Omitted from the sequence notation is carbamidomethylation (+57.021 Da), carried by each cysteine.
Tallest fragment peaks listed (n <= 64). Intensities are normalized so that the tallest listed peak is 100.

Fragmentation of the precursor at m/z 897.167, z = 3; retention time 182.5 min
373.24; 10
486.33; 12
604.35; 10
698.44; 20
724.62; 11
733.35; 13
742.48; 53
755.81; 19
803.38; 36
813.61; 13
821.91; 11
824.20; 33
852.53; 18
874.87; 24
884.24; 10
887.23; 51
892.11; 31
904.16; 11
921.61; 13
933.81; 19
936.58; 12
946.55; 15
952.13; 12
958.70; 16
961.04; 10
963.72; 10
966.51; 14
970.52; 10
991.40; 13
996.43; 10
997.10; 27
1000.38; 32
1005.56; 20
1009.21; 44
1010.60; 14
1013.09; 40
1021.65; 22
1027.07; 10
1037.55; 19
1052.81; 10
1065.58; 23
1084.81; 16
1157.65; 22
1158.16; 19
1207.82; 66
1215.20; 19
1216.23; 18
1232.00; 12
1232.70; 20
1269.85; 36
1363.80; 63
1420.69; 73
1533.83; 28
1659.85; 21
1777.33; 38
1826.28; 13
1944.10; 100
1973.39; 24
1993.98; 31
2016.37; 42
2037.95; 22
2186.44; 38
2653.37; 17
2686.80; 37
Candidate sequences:
  FLDQGLAQLVALGRPLIADPDLPEK 0.99
Molecular formula: C123H201N31O36; Calculated mass: 2688.4851 Da; Intensity explained: 38%; Bond coverage: 16 of 24; Protein: NADH:flavin oxidoreductase family protein (dnm_035140, A0A975GN75); Position in protein: 302-326; Taxon: Desulfonema magnum; Observed mass: 2688.479 Da
Fragment assignments: 1420.69 y13 | 1207.82 y11 or b23²⁺ | 1363.80 y12 | 2016.37 y19 | 2186.44 y21 | 803.38 y15²⁺ | 1269.85 b12 | 1533.83 y14 | 1065.58 y20²⁺ | 1157.65 y22²⁺ | 698.44 y6 | 1215.20 y23²⁺ | 852.53 y16²⁺ | 958.70 a9 | 1084.81 y21-H2O²⁺ | 813.61 y7 | 733.35 b14-H2O²⁺ or b14-NH3²⁺ | 486.33 y4 | 996.43 b19²⁺ | 884.24 y8 | 373.24 y3 | 604.35 y11²⁺

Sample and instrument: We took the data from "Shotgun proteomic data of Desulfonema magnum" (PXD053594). organism=Desulfonema magnum str. Montpellier. Sample details: material: cells; medium: 4-hydroxybenzoate; extract: whole-cell lysate, in-solution tryptic digest (shotgun). Digestion of the proteins employed trypsin. MS instrument: Bruker Daltonics amaZon series. Fragments were measured at unit resolution, so match them within 0.5 m/z.